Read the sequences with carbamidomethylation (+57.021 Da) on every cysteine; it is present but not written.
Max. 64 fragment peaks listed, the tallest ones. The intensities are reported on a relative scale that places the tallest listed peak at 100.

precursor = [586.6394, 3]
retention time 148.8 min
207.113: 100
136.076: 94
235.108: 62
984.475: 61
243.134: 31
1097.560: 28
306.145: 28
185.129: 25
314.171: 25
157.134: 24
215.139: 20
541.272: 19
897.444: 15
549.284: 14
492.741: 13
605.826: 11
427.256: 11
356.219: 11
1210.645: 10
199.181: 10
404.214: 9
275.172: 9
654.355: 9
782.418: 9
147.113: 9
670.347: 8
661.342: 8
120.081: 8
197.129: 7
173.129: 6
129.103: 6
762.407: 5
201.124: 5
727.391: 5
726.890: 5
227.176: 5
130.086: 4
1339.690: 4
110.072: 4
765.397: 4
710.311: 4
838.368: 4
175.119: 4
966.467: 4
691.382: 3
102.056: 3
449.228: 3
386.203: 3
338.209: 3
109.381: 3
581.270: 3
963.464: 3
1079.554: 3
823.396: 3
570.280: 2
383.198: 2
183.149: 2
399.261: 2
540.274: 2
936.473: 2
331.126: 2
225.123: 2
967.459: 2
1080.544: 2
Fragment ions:
147.113 y1 +K
275.172 y3 +GA
404.214 y4 +E
541.272 y5 +H
654.355 y6 +L
782.418 y7 +Q
897.444 y8 +D
449.228 y8++
984.475 y9 +S
492.741 y9++
1097.560 y10 +L
549.284 y10++
1210.645 y11 +L
605.826 y11++
1339.690 y12 +E
670.347 y12++
726.890 y13++ +L
762.407 y14++ +A
235.108 b2 +AY
306.145 b3 +A
129.103 y1-H2O
130.086 y1-NH3
201.124 y2-NH3
386.203 y4-H2O
765.397 y7-NH3
383.198 y7-NH3++
966.467 y9-H2O
1079.554 y10-H2O
540.274 y10-H2O++
661.342 y12-H2O++
207.113 a2
157.134 AL-CO internal
185.129 AL internal
199.181 LL-CO internal
215.139 LE-CO internal
225.123 LE-H2O internal
227.176 LL internal
243.134 LE internal
314.171 ALE internal
331.126 SDQ internal
338.209 LEL-H2O internal
356.219 LEL internal
427.256 ALEL internal
102.056 immonium E
110.072 immonium H
136.076 immonium Y
727.391 y13++ 13C
Likeliest peptide: AYALELLSDQLHEGAK
Probability correct: 99%
Elemental formula: C78H124N20O26; Precursor error: -1.8 ppm; Share of listed intensity explained: 93%; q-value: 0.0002; From protein: Protein-L-isoaspartate(D-aspartate) O-methyltransferase (PCMT1, Q5F3N1); Position in protein: 66-81; Taxon: Gallus gallus; Precursor neutral mass: 1756.896 Da; Peptide ends: one end was not made by the enzyme; Residues whose order the peaks leave open: A1-Y2, G14-A15

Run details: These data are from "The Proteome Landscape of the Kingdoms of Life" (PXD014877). Sample details: organism: Gallus gallus; fraction: high-pH fraction 7. The protein sample was treated with trypsin for digestion. Acquired on Q Exactive with HCD.